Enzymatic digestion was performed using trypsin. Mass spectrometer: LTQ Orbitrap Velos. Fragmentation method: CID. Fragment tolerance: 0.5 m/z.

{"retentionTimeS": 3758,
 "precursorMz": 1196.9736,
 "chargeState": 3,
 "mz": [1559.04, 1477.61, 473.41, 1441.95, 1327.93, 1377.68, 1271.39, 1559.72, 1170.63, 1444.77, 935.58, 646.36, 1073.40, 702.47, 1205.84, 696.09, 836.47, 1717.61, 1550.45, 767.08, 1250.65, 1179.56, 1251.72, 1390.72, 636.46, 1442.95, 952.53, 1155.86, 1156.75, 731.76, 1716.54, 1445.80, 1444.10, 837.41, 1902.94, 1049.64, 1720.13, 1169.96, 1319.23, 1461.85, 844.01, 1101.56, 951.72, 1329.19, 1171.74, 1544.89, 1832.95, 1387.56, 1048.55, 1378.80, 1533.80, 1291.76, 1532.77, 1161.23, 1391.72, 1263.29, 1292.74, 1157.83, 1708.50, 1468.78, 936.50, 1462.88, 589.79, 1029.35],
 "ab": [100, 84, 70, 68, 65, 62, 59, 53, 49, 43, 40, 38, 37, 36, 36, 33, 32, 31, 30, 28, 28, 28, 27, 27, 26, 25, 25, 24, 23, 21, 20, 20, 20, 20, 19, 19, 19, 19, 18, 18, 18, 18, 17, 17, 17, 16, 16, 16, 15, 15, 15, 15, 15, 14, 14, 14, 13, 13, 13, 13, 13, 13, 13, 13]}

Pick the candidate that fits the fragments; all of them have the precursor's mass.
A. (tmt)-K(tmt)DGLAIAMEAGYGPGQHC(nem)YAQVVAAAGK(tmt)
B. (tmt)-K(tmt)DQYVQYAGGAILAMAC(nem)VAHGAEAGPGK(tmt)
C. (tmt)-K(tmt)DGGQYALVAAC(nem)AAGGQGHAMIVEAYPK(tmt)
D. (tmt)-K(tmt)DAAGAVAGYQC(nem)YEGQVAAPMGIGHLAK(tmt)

Answer: C, (tmt)-K(tmt)DGGQYALVAAC(nem)AAGGQGHAMIVEAYPK(tmt). Series b and y, matched ions: 6 for A, 2 for B, 34 for C and 4 for D.

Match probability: 0.99
Peak assignments: 473.41 y2; 589.79 b7++; 636.46 y3; 646.36 b8++; 696.09 b9++; 702.47 b2; 731.76 b10++; 767.08 b11++ or y20+++; 836.47 y5; 837.41 y5 13C; 844.01 y14++; 935.58 y6; 936.50 y6 13C; 1029.35 y17++; 1048.55 y7; 1073.40 b17++; 1101.56 b18++; 1161.23 b19-H2O++; 1169.96 b19++; 1179.56 y8; 1205.84 b20++; 1250.65 y9; 1251.72 y9 13C; 1271.39 b21++; 1291.76 b8; 1292.74 b8 13C; 1327.93 b22++; 1377.68 b23++; 1387.56 y10 or y24++; 1390.72 b9; 1391.72 b9 13C; 1441.95 b24++; 1444.77 y11; 1445.80 y11 13C; 1461.85 b10; 1462.88 b10 13C; 1477.61 b25++; 1532.77 b11; 1533.80 b11 13C; 1559.04 b26++; 1902.94 b14